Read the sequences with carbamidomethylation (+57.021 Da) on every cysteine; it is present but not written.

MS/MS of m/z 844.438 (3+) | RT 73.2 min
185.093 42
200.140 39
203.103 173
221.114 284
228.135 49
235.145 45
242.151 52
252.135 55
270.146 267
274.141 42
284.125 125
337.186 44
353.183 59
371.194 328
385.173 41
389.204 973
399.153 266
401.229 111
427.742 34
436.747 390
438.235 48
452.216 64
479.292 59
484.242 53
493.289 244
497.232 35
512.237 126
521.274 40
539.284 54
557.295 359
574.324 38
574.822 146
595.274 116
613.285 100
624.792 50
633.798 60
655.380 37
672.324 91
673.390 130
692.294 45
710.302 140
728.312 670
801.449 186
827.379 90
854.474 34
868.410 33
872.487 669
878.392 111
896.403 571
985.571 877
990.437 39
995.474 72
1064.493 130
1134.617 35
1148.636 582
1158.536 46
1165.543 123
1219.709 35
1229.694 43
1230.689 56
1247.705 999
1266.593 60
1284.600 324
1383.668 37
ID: KGSITSVQAIYVPADDLTDPAPATT (prob. 90%)
Molecular formula: C111H179N27O40
Calculated monoisotopic mass: 2530.2803 Da
Intensity explained: 76%
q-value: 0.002
Precursor neutral mass: 2530.292 Da
Termini: one end was not made by the enzyme
Peaks accounted for:
185.093 42 n/a
200.140 39 internal-VQ-CO
203.103 173 y2-H2O
221.114 284 y2
228.135 49 internal-VQ
235.145 45 b5-H2O(2+)
242.151 52 n/a
252.135 55 internal-PAT-H2O
270.146 267 internal-PAT
274.141 42 y3-H2O
284.125 125 internal-PAD
337.186 44 internal-PAPA
353.183 59 n/a
371.194 328 y4-H2O
385.173 41 internal-TDPA
389.204 973 y4
399.153 266 internal-PADD
401.229 111 b8(2+)
427.742 34 b9-H2O(2+)
436.747 390 b9(2+)
438.235 48 internal-PAPAT
452.216 64 n/a
479.292 59 n/a
484.242 53 n/a
493.289 244 b10(2+)
497.232 35 n/a
512.237 126 internal-PADDL
521.274 40 n/a
539.284 54 y6-H2O
557.295 359 y6
574.324 38 b6
574.822 146 b11(2+)
595.274 116 n/a
613.285 100 internal-PADDLT
624.792 50 n/a
633.798 60 n/a
655.380 37 b7-H2O
672.324 91 y7
673.390 130 b7
692.294 45 n/a
710.302 140 n/a
728.312 670 n/a
801.449 186 b8
827.379 90 n/a
854.474 34 b9-H2O
868.410 33 n/a
872.487 669 b9
878.392 111 n/a
896.403 571 n/a
985.571 877 b10
990.437 39 n/a
995.474 72 n/a
1064.493 130 n/a
1134.617 35 n/a
1148.636 582 b11
1158.536 46 n/a
1165.543 123 n/a
1219.709 35 a12
1229.694 43 b12-H2O
1230.689 56 b12-H2O M+1
1247.705 999 b12
1266.593 60 y13-H2O
1284.600 324 y13
1383.668 37 y14

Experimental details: Enzyme used for proteolysis: trypsin. The spectra come from Q Exactive, and fragmentation was by HCD.